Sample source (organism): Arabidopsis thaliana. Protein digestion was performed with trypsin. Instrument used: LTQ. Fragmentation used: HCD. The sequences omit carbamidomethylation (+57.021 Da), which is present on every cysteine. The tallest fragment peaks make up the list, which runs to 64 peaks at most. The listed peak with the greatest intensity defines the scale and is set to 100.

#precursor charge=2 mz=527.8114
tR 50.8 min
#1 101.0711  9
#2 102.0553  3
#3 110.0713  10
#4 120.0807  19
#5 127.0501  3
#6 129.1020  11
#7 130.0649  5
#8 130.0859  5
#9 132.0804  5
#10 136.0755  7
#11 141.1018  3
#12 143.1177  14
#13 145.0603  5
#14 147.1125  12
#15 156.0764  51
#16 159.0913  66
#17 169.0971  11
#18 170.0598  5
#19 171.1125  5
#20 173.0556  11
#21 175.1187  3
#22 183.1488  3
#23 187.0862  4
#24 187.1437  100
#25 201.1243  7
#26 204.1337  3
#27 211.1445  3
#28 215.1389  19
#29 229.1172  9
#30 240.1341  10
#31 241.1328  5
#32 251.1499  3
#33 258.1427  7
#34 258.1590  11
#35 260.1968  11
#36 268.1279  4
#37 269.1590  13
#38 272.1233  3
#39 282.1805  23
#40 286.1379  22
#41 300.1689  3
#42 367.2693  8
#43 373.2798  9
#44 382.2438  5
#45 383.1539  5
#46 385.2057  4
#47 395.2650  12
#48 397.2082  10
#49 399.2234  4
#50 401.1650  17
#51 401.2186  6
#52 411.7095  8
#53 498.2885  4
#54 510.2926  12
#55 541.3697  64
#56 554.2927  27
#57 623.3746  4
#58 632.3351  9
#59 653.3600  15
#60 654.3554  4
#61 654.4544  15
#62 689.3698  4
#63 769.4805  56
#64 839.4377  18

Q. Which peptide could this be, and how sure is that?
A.
1. DGIDIPALLK: 0.99

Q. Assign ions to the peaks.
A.
129.10	y1-H2O
130.09	y1-NH3
145.06	a2
147.11	y1
173.06	b2
258.14	a3
260.20	y2
268.13	b3-H2O
282.18	internal IPA
286.14	b3
373.28	y3
383.15	b4-H2O
395.27	internal IPAL
397.21	internal DIPA
399.22	internal GIDI
401.17	b4
541.37	y5
654.45	y6
769.48	y7

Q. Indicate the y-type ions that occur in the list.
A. y1, y2, y3, y5, y6 and y7.